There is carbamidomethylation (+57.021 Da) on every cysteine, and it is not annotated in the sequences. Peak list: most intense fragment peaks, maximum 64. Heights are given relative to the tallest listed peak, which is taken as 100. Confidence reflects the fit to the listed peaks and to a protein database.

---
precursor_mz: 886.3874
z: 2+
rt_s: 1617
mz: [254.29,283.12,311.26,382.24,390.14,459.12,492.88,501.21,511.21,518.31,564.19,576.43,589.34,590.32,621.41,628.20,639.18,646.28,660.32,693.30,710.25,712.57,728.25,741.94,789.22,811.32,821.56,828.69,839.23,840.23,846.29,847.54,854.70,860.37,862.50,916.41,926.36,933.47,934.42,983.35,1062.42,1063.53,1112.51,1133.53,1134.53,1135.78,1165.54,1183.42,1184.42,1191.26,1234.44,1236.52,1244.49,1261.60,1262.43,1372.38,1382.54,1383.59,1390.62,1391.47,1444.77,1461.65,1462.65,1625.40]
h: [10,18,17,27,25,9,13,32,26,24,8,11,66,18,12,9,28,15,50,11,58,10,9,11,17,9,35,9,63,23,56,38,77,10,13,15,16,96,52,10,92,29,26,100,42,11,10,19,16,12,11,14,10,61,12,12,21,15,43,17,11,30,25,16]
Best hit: M(ox)YAEQAESGEAAQGGEK (0.99)
Mods: oxidation on M1
Chemical formula: C71H110N20O31S
Monoisotopic mass: 1770.7367 Da
Error: +13.3 ppm
Explained intensity: 77%
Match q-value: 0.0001
Measured neutral mass: 1770.760 Da
Order not shown by the fragments: M1-Y2, G14-K17
Explained peaks: a2 (283.12), b2 (311.26), b3 (382.24), y4 (390.14), y5-NH3 (501.21), b4 (511.21), y5 (518.31), y6 (589.34), y6 isotope (590.32), b5 (639.18), y7 (660.32), b6-NH3 (693.30), b6 (710.25), a7 (811.32), b7 (839.23), b7 isotope (840.23), y9 (846.29), y10-NH3 (916.41), b8 (926.36), y10 (933.47), y10 isotope (934.42), b9 (983.35), y11 (1062.42), y11 isotope (1063.53), b10 (1112.51), y12 (1133.53), y12 isotope (1134.53), b11-H2O (1165.54), b11 (1183.42), b11 isotope (1184.42), b12-H2O (1236.52), y13 (1261.60), y13 isotope (1262.43), b13 (1382.54), b13 isotope (1383.59), y14 (1390.62), y14 isotope (1391.47), y15 (1461.65), y15 isotope (1462.65)

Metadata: Label-free quantitative proteomics of the free-living diazotroph Azotobacter chroococcum grown under nitrogen-fixing (diazotrophic) and/or phosphorus-mobilizing conditions. Cells were sampled at matched growth and consumption rates to compare proteome changes between conditions. The dataset was later reanalysed to test how statistical methods affect functional enrichment. Experimental condition: organism: Azotobacter chroococcum; strain: NCIMB 8003; material: cells. Enzyme used for proteolysis: trypsin. Mass spectrometer: Orbitrap Fusion. Fragmentation method: CID. Expect fragment mass errors of up to 0.5 m/z.